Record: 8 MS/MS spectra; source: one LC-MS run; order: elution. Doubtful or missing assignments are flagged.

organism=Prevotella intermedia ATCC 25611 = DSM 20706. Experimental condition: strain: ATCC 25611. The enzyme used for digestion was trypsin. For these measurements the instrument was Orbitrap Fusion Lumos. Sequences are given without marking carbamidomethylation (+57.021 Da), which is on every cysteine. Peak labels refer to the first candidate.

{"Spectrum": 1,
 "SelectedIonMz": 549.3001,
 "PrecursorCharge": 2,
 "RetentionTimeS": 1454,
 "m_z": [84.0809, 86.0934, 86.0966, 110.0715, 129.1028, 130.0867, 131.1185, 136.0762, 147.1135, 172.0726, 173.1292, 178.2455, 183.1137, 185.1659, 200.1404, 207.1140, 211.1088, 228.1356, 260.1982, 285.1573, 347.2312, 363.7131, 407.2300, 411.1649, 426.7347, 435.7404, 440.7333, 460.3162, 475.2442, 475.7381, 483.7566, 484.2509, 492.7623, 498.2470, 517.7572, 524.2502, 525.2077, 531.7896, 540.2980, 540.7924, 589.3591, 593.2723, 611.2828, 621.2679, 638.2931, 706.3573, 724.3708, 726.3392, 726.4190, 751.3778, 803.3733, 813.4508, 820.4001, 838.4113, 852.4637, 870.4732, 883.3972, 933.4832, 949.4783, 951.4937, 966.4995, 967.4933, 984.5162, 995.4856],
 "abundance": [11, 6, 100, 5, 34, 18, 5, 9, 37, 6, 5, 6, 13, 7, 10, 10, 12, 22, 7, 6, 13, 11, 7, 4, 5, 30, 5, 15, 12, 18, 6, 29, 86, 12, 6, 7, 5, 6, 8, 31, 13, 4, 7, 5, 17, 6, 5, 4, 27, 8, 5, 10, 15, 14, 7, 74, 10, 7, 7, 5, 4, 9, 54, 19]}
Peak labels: imm. K-NH3 (84.0809), imm. L/I (86.0966), imm. H (110.0715), y1-H2O (129.1028), y1-NH3 (130.0867), y1 (147.1135), internal NG (172.0726), a2 (200.1404), b2-NH3 (211.1088), b2 (228.1356), y2 (260.1982), b3 (285.1573), y3 (347.2312), y6²⁺ (363.7131), y7²⁺ (407.2300), internal GSHE (411.1649), y8-H2O²⁺ (426.7347), y8²⁺ (435.7404), y4 (460.3162), y9-H2O²⁺ (483.7566), y9-NH3²⁺ (484.2509), y9²⁺ (492.7623), parent-H2O²⁺ (540.2980), parent-NH3²⁺ (540.7924), y5 (589.3591), b6-NH3 (621.2679), b6 (638.2931), y6 (726.4190), b7 (751.3778), y7 (813.4508), b8-H2O (820.4001), b8 (838.4113), y8-H2O (852.4637), y8 (870.4732), b9-H2O (933.4832), b9 (951.4937), y9-H2O (966.4995), y9-NH3 (967.4933), y9 (984.5162)
ID: INGSHELSLK (prob. 99%)
Molecular formula: C47H80N14O16 | Monoisotopic mass: 1096.5877 Da | Residues the ladder does not order: none

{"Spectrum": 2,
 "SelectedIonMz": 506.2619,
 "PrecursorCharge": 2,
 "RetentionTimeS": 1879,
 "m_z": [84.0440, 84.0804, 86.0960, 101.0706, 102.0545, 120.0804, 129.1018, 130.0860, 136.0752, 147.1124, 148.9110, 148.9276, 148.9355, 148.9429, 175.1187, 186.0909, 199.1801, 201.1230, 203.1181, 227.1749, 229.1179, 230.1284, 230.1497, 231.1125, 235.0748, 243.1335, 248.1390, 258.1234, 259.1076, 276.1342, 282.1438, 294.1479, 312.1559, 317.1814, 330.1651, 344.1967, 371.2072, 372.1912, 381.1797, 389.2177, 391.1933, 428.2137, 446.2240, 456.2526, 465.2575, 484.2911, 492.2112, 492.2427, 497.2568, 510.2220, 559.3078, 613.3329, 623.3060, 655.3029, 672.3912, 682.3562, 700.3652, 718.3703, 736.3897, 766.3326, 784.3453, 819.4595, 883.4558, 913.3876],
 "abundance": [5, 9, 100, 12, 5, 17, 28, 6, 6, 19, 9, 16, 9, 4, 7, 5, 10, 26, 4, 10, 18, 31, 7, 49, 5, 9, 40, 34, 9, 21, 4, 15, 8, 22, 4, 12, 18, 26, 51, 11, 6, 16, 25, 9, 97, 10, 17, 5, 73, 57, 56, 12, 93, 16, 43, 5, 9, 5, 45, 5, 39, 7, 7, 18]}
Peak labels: imm. E-H2O (84.0440), imm. K-NH3 (84.0804), imm. L/I (86.0960), a1 (101.0706), imm. E (102.0545), imm. F (120.0804), y1-H2O (129.1018), y1-NH3 (130.0860), y1 (147.1124), internal IL-CO (199.1801), internal IL (227.1749), y2-CH4SO (230.1497), internal SM[+15.9949] (235.0748), internal LE (243.1335), a2 (248.1390), b2-H2O (258.1234), b2-NH3 (259.1076), b2 (276.1342), y2 (294.1479), y5²⁺ (312.1559), y3-CH4SO (317.1814), internal LES (330.1651), b3-H2O (371.2072), b3-NH3 (372.1912), y3 (381.1797), b3 (389.2177), y4-CH4SO (446.2240), b4-H2O (484.2911), y4-H2O (492.2112), parent-H2O²⁺ (497.2568), y4 (510.2220), y5-CH4SO (559.3078), b5-H2O (613.3329), y5 (623.3060), y6-CH4SO (672.3912), b6-H2O (700.3652), b6 (718.3703), y6 (736.3897), y7-CH4SO (819.4595), y7 (883.4558)
ID: QFILESM[+15.9949]K (prob. 99%)
Molecular formula: C45H74N10O14S | Monoisotopic mass: 1010.5107 Da | Residues the ladder does not order: none

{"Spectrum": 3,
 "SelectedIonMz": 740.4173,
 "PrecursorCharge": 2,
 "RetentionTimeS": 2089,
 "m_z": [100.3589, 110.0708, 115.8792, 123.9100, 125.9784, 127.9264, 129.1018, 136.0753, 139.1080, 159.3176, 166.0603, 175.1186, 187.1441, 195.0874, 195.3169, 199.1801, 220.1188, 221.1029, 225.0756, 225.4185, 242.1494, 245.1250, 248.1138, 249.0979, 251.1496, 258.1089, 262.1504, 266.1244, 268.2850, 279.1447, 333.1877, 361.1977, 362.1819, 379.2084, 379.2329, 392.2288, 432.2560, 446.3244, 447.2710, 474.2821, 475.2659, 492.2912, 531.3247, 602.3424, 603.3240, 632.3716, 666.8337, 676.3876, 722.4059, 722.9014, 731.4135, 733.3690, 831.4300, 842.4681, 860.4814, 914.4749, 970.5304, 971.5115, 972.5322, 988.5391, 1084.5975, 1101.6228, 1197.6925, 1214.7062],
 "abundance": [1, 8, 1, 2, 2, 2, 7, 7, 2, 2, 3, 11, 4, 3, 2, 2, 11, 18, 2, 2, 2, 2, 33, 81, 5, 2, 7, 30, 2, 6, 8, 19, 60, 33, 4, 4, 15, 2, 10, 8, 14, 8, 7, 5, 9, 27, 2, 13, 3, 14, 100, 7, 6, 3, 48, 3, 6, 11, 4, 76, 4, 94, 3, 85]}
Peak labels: imm. H (110.0708), y1 (175.1186), internal LQ (242.1494), y2-NH3 (245.1250), b2-H2O (248.1138), b2-NH3 (249.0979), internal HL (251.1496), internal QE (258.1089), y2 (262.1504), b2 (266.1244), y3 (333.1877), b3-H2O (361.1977), b3-NH3 (362.1819), b3 (379.2084), y4 (432.2560), b4-H2O (474.2821), b4 (492.2912), y5 (531.3247), b5-H2O (602.3424), b5-NH3 (603.3240), y6 (632.3716), y12²⁺ (676.3876), parent-H2O²⁺ (731.4135), b7-NH3 (831.4300), y8-H2O (842.4681), y8 (860.4814), y9-H2O (970.5304), y9-NH3 (971.5115), y9 (988.5391), y10-NH3 (1084.5975), y10 (1101.6228), y11-NH3 (1197.6925), y11 (1214.7062)
ID: QHLLQEVTVVASR (prob. 99%)
Molecular formula: C64H110N20O20 | Monoisotopic mass: 1478.8205 Da | Residues the ladder does not order: E6-V7

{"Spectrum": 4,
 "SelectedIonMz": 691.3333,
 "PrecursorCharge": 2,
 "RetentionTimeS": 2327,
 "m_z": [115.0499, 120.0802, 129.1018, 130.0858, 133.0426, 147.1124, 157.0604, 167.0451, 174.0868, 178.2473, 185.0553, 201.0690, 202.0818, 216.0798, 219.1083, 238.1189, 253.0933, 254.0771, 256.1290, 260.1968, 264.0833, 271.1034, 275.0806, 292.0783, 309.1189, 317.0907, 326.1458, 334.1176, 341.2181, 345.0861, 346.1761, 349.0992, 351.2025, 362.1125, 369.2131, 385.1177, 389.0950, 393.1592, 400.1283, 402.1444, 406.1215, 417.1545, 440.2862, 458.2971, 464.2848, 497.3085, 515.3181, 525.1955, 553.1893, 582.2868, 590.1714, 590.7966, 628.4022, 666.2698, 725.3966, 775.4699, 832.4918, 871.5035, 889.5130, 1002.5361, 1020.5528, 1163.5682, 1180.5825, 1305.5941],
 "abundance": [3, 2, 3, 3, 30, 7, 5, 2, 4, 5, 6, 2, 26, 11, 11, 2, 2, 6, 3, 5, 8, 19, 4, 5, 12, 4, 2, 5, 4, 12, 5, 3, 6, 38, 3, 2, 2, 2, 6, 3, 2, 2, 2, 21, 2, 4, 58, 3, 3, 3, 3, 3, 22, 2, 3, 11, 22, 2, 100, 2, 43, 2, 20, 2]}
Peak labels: internal GG (115.0499), imm. F (120.0802), y1-H2O (129.1018), y1-NH3 (130.0858), imm. C(cam) (133.0426), y1 (147.1124), a2 (174.0868), b2-NH3 (185.0553), b2 (202.0818), internal GPT-H2O (238.1189), internal GPT (256.1290), y2 (260.1968), internal CM-CO (264.0833), internal NC (275.0806), internal CM (292.0783), a3 (334.1176), b3-NH3 (345.0861), internal CMG (349.0992), b3 (362.1125), internal IGPT (369.2131), internal MGGF (393.1592), internal NCM (406.1215), y4-H2O (440.2862), y4 (458.2971), y5-H2O (497.3085), y5 (515.3181), y11-NH3²⁺ (582.2868), b6-NH3 (590.1714), y11²⁺ (590.7966), y6 (628.4022), y7 (775.4699), y8 (832.4918), y9-H2O (871.5035), y9 (889.5130), y10-H2O (1002.5361), y10 (1020.5528), y11 (1180.5825)
ID: SNCMGGFIGPTIK (prob. 99%)
Molecular formula: C59H96N16O18S2 | Monoisotopic mass: 1380.6530 Da | Residues the ladder does not order: S1-N2, P10-T11

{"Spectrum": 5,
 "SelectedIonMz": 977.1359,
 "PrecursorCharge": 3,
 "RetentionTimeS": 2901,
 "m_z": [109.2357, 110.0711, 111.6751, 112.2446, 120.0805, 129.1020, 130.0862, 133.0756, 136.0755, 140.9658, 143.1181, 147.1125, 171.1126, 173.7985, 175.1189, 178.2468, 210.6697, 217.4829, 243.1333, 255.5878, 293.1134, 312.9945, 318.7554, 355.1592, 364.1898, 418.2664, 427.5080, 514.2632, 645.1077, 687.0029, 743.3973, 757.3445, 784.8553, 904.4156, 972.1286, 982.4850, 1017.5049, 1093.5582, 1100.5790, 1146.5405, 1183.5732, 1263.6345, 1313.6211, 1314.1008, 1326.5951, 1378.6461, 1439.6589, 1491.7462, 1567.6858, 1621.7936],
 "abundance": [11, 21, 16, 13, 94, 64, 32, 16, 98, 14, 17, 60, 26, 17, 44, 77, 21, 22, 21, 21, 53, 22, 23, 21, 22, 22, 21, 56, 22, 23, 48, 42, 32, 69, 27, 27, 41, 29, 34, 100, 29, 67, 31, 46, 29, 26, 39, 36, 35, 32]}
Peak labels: imm. F (120.0805), y1-H2O (129.1020), y1-NH3 (130.0862), imm. Y (136.0755), y1 (147.1125), internal IE (243.1333), internal EY (293.1134), y4 (418.2664), b4 (514.2632), b6 (757.3445), b7 (904.4156), b8 (1017.5049), y9 (1100.5790), b9 (1146.5405), y10 (1263.6345), b21-H2O²⁺ (1326.5951), y22-NH3²⁺ (1378.6461), y12 (1491.7462), b12 (1567.6858)
ID: RIEDNEFLEYEEVYTDRFYGTLK (prob. 99%)
Molecular formula: C133H193N31O44 | Monoisotopic mass: 2928.3818 Da | Residues the ladder does not order: R1-D4, N5-E6, Y10-E11, T15-Y19, G20-L22

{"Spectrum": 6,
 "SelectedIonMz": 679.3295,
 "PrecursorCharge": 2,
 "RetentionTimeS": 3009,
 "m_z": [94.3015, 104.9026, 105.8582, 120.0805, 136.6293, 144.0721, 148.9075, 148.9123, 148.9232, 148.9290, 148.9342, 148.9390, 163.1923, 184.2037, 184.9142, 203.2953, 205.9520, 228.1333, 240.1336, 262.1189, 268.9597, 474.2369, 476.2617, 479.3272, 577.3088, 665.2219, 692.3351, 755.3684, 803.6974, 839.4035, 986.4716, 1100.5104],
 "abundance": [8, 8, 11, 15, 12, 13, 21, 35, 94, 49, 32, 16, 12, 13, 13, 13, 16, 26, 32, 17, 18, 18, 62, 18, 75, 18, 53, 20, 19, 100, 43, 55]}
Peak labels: imm. F (120.0805), internal LN (228.1333), b3-H2O (240.1336), internal NF (262.1189), y4 (476.2617), y5 (577.3088), y6 (692.3351), y7 (839.4035), y8 (986.4716), y9 (1100.5104)
ID: GSLNFFDTPFGR (prob. 99%)
Molecular formula: C63H88N16O18 | Monoisotopic mass: 1356.6463 Da | Residues the ladder does not order: G1-L3, P9-R12

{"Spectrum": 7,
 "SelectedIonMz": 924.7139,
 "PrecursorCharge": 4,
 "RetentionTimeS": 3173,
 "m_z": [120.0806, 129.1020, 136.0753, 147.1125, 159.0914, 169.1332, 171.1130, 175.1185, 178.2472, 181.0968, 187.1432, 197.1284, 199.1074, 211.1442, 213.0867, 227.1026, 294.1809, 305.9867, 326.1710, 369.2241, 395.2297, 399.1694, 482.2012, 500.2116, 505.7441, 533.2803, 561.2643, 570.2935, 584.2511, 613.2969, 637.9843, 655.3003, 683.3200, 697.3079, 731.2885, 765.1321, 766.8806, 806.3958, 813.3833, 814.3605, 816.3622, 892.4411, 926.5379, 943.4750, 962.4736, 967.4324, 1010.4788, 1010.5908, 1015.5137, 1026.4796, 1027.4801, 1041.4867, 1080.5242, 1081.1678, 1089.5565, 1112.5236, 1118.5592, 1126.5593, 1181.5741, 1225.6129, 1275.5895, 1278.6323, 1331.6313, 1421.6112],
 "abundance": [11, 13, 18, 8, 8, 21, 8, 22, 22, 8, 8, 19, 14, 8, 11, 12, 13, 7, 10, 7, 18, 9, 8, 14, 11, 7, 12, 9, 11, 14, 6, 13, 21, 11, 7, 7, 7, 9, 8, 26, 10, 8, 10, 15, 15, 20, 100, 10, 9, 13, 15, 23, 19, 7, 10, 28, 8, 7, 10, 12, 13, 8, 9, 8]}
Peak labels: imm. Y (136.0753), imm. W (159.0914), y1 (175.1185), b2 (211.1442), b3 (326.1710), y6-NH3²⁺ (399.1694), internal PDWT (500.2116), y8²⁺ (505.7441), y4 (584.2511), b5 (613.2969), y5 (683.3200), y6 (814.3605), y23³⁺ (962.4736), y8 (1010.4788), b9 (1027.4801), b21-NH3²⁺ (1278.6323)
ID: IPDWTPTSEQLRNEKW[+15.9949]YPTITIPVMVYMDR (prob. 45%); or IPDWTPTSEQLRNEKWYPTITIPVM[+15.9949]VYMDR (prob. 30%); or IPDWTPTSEQLRNEKWYP[+15.9949]TITIPVMVYMDR (prob. 10%); or IPDWTP[+15.9949]TSEQLRNEKWYPTITIPVMVYMDR (prob. 5%)

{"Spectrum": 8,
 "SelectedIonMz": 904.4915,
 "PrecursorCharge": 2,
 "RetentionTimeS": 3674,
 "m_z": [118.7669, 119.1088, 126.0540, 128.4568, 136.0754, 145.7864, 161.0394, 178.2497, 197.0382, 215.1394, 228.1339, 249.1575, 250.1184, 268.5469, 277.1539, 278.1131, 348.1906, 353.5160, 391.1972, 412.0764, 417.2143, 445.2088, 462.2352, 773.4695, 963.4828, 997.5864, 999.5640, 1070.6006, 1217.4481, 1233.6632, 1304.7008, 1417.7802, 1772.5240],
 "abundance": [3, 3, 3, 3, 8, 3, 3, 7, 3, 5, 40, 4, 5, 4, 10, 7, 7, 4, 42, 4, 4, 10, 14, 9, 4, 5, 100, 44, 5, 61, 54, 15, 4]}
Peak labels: imm. Y (136.0754), b2 (228.1339), internal YL-CO (249.1575), internal NY-CO (250.1184), internal YL (277.1539), internal NY (278.1131), internal YLA (348.1906), b3 (391.1972), internal NYLA (462.2352), y7 (773.4695), y9 (999.5640), y10 (1070.6006), y11 (1233.6632), y12 (1304.7008), y13 (1417.7802)
ID: INYLAYAPEIAAVMLR (prob. 90%)
Molecular formula: C84H134N20O22S | Monoisotopic mass: 1806.9702 Da | Residues the ladder does not order: I1-N2, P8-E9, I10-R16